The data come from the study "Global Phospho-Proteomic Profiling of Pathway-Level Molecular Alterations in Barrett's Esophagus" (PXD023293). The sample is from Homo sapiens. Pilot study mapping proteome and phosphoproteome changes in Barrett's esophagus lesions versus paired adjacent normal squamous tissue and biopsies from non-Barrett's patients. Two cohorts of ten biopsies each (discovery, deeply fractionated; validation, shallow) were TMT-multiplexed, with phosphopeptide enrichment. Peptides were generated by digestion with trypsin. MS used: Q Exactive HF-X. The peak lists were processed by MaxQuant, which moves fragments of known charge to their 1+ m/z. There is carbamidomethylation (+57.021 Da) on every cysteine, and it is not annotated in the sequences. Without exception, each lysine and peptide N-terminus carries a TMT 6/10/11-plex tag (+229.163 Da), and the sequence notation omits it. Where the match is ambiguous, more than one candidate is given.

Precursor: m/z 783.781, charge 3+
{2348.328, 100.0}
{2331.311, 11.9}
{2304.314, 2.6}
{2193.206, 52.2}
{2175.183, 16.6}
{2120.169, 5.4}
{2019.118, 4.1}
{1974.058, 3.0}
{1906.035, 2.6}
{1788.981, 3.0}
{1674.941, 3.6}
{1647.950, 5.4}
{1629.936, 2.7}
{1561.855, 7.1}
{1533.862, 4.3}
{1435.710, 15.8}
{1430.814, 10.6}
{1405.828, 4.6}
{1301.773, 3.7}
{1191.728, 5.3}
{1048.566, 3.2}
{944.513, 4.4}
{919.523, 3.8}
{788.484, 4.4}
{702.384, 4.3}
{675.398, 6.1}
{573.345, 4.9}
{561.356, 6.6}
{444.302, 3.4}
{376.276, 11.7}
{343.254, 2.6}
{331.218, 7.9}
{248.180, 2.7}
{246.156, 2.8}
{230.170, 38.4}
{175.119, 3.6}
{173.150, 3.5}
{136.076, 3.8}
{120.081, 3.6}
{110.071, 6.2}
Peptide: TIEELEKEMLNGQK
Probability: 99%
Modifications: only the fixed ones
Formula: C94[13C]12H180N21[15N]3O32S
Calculated mass: 2348.3230 Da
Bonds covered: 11 of 13
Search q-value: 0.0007
Protein match: Glycerol-3-phosphate dehydrogenase 1-like protein (GPD1L, Q8N335)
Neutral mass: 2348.321 Da
Residues whose order the peaks leave open: L5-E6, G12-Q13
Assignments:
{2348.328, 100.0} <n/a>
{2331.311, 11.9} <n/a>
{2304.314, 2.6} <n/a>
{2193.206, 52.2} <n/a>
{2175.183, 16.6} <n/a>
{2120.169, 5.4} <n/a>
{2019.118, 4.1} <y13>
{1974.058, 3.0} <b13>
{1906.035, 2.6} <y12>
{1788.981, 3.0} <b11>
{1674.941, 3.6} <b10>
{1647.950, 5.4} <y10>
{1629.936, 2.7} <y10-H2O>
{1561.855, 7.1} <b9>
{1533.862, 4.3} <a9>
{1435.710, 15.8} <n/a>
{1430.814, 10.6} <b8>
{1405.828, 4.6} <y8>
{1301.773, 3.7} <b7>
{1191.728, 5.3} <n/a>
{1048.566, 3.2} <y7>
{944.513, 4.4} <b6>
{919.523, 3.8} <y6>
{788.484, 4.4} <y5>
{702.384, 4.3} <b4>
{675.398, 6.1} <y4>
{573.345, 4.9} <b3>
{561.356, 6.6} <y3>
{444.302, 3.4} <b2>
{376.276, 11.7} <y1>
{343.254, 2.6} <n/a>
{331.218, 7.9} <b1>
{248.180, 2.7} <n/a>
{246.156, 2.8} <n/a>
{230.170, 38.4} <intact tag>
{175.119, 3.6} <n/a>
{173.150, 3.5} <n/a>
{136.076, 3.8} <n/a>
{120.081, 3.6} <n/a>
{110.071, 6.2} <n/a>